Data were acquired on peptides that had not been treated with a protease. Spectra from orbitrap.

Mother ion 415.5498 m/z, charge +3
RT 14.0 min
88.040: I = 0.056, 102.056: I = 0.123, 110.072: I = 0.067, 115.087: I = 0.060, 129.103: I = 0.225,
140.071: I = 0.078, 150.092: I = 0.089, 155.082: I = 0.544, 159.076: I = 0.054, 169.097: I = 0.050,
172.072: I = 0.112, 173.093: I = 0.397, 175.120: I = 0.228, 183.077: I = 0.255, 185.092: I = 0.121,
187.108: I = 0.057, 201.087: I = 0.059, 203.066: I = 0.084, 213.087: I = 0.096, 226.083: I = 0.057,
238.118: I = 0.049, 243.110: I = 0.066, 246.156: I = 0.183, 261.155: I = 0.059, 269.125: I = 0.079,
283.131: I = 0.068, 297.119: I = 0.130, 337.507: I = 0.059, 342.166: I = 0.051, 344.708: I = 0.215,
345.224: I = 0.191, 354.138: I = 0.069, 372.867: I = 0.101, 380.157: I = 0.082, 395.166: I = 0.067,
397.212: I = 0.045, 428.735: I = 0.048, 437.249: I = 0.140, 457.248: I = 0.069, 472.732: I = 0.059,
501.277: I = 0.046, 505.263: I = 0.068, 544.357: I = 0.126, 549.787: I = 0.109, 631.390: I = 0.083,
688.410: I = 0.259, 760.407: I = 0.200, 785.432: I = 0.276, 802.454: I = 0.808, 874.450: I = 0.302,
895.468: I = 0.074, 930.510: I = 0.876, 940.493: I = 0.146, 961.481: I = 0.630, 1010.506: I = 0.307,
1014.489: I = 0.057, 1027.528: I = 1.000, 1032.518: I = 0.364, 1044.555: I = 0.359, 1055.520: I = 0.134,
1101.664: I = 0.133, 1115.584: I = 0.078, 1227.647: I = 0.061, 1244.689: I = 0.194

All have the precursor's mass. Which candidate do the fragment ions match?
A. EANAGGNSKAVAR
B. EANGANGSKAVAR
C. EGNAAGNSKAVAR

(B)
Tally of matched b and y ions: 10 for A, 13 for B and 8 for C.

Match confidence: 0.99
Ion assignments: 102.056 is a1, 172.072 is internal NG, 173.093 is a2, 175.120 is y1, 183.077 is b2-H2O, 201.087 is b2, 243.110 is internal ANG, 246.156 is y2, 297.119 is b3-H2O, 344.708 is y7 2+, 345.224 is y3, 354.138 is b4-H2O, 428.735 is y9-NH3 2+, 437.249 is y9 2+, 457.248 is y10-NH3 2+, 544.357 is y5, 549.787 is y12-NH3 2+, 631.390 is y6, 688.410 is y7, 785.432 is y8-NH3, 802.454 is y8, 930.510 is y10, 1027.528 is y11-NH3, 1044.555 is y11, 1115.584 is y12